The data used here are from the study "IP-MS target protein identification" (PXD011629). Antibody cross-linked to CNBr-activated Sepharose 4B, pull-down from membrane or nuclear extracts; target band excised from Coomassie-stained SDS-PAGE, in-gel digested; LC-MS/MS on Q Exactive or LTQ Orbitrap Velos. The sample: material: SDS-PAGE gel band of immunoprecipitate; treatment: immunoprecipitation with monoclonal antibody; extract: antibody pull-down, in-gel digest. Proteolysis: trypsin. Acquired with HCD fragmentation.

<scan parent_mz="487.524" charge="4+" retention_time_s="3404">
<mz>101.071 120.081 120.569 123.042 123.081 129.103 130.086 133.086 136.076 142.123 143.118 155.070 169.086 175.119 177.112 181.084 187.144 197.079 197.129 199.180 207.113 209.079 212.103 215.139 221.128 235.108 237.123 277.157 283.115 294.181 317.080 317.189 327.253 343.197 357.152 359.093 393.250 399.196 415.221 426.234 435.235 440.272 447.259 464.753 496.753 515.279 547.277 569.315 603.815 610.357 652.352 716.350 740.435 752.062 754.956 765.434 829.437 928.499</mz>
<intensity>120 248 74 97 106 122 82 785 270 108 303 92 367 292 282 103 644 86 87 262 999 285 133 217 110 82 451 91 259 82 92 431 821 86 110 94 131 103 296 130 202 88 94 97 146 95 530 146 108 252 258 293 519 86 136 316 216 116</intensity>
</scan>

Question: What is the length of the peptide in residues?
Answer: Peptide length = 16 residues.

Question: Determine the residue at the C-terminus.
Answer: R, that is, arginine.

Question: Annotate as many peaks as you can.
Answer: 175.12 [y_1+] | 440.27 [y_3+] | 569.32 [y_4+] | 716.35 [y_5+] | 829.44 [y_6+] | 415.22 [y_6++] | 496.75 [y_7++] | 547.28 [y_8++] | 603.82 [y_9++] | 215.14 [b_2+] | 343.20 [b_3+] | 652.35 [y_5-CH4SO+] | 765.43 [y_6-CH4SO+] | 928.50 [y_7-CH4SO+] | 464.75 [y_7-CH4SO++] | 515.28 [y_8-CH4SO++] | 197.13 [b_2-H2O+] | 426.23 [b_4-H2O+] | 610.36 [b_6-H2O+] | 187.14 [a_2+] | 101.07 [immonium Q] | 136.08 [immonium Y]

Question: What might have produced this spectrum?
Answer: TIQTIALITYLM(ox)EHKR (confident, 99%)